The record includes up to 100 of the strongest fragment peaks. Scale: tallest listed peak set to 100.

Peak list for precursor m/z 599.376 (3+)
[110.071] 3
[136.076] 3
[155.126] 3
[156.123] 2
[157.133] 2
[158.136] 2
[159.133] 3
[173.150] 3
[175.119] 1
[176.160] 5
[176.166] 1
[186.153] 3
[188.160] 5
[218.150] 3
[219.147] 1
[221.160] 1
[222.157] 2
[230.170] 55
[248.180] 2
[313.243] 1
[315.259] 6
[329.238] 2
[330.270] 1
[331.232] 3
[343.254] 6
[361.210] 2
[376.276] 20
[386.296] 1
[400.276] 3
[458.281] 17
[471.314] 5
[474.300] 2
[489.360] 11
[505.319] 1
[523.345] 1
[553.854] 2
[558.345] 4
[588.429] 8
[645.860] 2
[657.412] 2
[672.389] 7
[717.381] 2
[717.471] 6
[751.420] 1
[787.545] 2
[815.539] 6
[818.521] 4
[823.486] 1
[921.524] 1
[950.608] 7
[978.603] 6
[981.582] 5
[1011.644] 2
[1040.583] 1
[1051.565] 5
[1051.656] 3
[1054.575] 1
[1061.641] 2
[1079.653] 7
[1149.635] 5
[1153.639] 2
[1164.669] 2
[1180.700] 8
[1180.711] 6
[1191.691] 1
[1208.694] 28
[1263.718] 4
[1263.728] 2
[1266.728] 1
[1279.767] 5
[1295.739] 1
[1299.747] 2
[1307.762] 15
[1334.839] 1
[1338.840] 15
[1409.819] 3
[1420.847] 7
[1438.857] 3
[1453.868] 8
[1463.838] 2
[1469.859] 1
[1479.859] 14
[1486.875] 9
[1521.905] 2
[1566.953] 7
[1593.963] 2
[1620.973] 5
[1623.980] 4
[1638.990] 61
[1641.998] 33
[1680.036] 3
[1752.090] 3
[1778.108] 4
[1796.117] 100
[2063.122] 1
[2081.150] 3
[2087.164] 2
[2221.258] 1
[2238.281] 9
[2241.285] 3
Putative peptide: (+229.16)-IDK(+229.16)YTEVLK(+229.16)
Certainty: 0.99
PTMs: a TMT 6/10/11-plex tag on the N-terminus, a TMT 6/10/11-plex tag on K3 and a TMT 6/10/11-plex tag on K9
Monoisotopic mass: 1795.1064 Da
Bonds covered: 8 of 8
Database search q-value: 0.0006
Protein: Large ribosomal subunit protein uL13 (RPL13A, P40429)
Taxon: Homo sapiens
Observed mass: 1795.106 Da
Fragment assignments:
- 136.076: imm Y
- 230.170: tag ion
- 315.259: a1
- 343.254: b1
- 376.276: y1
- 458.281: b2
- 489.360: y2
- 588.429: y3
- 717.471: y4
- 751.420: int K(+229.16)YTE
- 787.545: a3
- 815.539: b3
- 818.521: y5
- 950.608: a4
- 978.603: b4
- 981.582: y6
- 1051.656: a5
- 1061.641: b5-18
- 1079.653: b5
- 1180.700: a6
- 1208.694: b6
- 1279.767: a7
- 1307.762: b7
- 1338.840: y7
- 1420.847: b8
- 1453.868: y8
- 1796.117: precursor

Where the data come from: Sampled organism(s): Homo sapiens. Sample conditions: material: esophageal biopsy; multiplexed: Barrett's esophagus, paired adjacent normal and non-Barrett's control biopsies. The digestion used trypsin. The instrument was Q Exactive HF-X. Processing: isotope clusters collapsed and converted to charge 1; other peaks left as measured.